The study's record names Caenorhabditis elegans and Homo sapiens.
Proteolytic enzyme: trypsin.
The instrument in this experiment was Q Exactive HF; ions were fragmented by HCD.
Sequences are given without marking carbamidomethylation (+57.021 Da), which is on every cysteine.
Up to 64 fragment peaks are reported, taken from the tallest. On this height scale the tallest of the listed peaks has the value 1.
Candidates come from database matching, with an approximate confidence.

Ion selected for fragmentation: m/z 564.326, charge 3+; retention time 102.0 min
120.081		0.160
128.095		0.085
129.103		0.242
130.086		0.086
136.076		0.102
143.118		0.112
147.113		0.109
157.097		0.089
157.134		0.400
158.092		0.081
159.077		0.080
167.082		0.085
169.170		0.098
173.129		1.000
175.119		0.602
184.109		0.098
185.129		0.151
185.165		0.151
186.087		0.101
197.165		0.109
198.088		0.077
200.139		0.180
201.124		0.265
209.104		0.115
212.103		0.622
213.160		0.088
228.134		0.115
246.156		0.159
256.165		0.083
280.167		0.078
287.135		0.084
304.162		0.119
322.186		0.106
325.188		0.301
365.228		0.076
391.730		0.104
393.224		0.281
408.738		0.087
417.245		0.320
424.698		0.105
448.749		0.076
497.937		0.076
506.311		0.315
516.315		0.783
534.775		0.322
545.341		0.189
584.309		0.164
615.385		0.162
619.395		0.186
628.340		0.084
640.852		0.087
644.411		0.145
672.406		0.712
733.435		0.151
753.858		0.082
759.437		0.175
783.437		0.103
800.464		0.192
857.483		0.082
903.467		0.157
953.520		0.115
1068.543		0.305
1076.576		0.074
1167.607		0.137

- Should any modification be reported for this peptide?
  No modifications to list.

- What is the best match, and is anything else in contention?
  * ALAHILNTGQGVVLER [confident]

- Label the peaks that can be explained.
  - 129.103: internal GV-CO
- 157.097: internal GV
- 157.134: a2
- 158.092: y1-NH3
- 159.077: internal TG
- 175.119: y1
- 185.129: b2
- 185.165: internal VL-CO
- 186.087: internal GQ
- 200.139: internal LN-CO
- 209.104: internal AH
- 213.160: internal VL
- 228.134: internal LN
- 256.165: b3
- 287.135: y2-NH3
- 304.162: y2
- 322.186: internal LAH
- 365.228: a4
- 391.730: y7-H2O^2
- 393.224: b4
- 408.738: b8-H2O^2
- 417.245: y3
- 506.311: b5
- 516.315: y4
- 615.385: y5
- 619.395: b6
- 672.406: y6
- 733.435: b7
- 783.437: y7-NH3
- 800.464: y7
- 857.483: y8
- 1076.576: b11

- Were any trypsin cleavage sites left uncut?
  Missed cleavages: none.

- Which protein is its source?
  NADH dehydrogenase [ubiquinone] 1 alpha subcomplex subunit 10, mitochondrial (nuo-4, Q21233, Caenorhabditis elegans), residues 164 to 179.

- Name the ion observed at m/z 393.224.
  Peak m/z 393.224 -> b4: the first 4 residues (ALAH), charge 1+.

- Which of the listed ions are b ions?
  b2, b3, b4, b5, b6, b7 and b11.